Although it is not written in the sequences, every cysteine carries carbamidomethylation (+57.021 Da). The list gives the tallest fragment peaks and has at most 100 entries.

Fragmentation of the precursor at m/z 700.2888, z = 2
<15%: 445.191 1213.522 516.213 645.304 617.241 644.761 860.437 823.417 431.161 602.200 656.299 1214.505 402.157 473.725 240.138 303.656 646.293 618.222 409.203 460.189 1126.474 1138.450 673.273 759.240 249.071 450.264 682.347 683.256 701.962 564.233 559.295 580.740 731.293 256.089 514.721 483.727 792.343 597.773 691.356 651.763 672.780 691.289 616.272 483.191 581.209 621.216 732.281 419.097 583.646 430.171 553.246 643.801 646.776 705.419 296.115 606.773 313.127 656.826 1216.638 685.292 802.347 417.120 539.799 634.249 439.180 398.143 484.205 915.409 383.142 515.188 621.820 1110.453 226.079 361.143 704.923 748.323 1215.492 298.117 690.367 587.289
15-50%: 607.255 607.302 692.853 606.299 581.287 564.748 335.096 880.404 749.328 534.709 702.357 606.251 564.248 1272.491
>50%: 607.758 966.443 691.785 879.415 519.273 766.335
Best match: GESCSLCSKEDK
Probability: 0.99
Other candidates: nothing close
Modified residues: only the fixed ones
Chemical formula: C53H90N16O24S2
Error: -8.9 ppm
Matched intensity: 32%
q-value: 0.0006
Precursor neutral mass: 1398.563 Da
Residues whose order the peaks leave open: G1-E2, K9-E10, D11-K12
Peak annotations:
  256.089 b(3)-H2O
  483.727 y(8)++
  519.273 y(4)
  606.251 a(6)
  606.299 y(5)
  607.255 y(10)++
  618.222 b(11)-H2O++
  634.249 b(6)
  691.289 parent-H2O++
  691.785 parent-NH3++
  748.323 y(6)-H2O
  766.335 y(6)
  879.415 y(7)
  966.443 y(8)
  1110.453 a(10)
  1126.474 y(9)
  1138.450 b(10)
  1213.522 y(10)

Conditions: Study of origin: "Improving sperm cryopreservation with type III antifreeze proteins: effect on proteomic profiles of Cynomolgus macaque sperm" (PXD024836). The protein sample was treated with trypsin for digestion. The peptides were measured on timsTOF Pro.